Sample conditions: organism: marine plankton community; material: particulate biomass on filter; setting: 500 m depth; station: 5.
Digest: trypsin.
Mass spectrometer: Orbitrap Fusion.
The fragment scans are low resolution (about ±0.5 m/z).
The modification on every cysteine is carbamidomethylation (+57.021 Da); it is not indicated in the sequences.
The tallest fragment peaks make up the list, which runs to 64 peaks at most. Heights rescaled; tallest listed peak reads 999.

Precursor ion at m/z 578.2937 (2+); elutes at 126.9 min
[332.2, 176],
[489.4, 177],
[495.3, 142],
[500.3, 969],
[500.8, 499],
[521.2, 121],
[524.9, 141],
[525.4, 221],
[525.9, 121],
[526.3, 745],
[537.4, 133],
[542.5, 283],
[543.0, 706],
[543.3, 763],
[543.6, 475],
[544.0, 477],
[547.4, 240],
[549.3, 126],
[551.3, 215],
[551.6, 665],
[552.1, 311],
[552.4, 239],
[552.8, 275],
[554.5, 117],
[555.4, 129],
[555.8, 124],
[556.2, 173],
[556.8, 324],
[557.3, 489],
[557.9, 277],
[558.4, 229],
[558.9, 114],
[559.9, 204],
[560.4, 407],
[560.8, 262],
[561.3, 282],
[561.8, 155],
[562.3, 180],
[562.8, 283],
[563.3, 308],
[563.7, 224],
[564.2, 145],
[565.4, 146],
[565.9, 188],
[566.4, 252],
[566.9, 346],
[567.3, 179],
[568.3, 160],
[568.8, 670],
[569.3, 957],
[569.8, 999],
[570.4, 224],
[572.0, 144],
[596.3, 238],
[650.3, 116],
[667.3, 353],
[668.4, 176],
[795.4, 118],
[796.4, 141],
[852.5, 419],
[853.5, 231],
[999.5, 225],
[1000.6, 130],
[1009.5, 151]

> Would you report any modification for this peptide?
No modifications to list.

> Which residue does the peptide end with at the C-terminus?
Lysine (K).

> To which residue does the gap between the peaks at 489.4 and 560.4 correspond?
A gap of 71.0 fits alanine (A), residue mass 71.0.

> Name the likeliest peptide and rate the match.
GVFGQATYGQK (almost certain, 99%)

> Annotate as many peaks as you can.
332.2: y3 +GQK; 495.3: y4 +Y; 596.3: y5 +T; 667.3: y6 +A; 795.4: y7 +Q; 852.5: y8 +G; 999.5: y9 +F; 500.3: y9++; 489.4: b5; 560.4: b6 +A; 1009.5: b10; 569.3: p-H2O++; 668.4: y6 M+1; 853.5: y8 M+1; 1000.6: y9 M+1

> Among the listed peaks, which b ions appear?
b5, b6 and b10.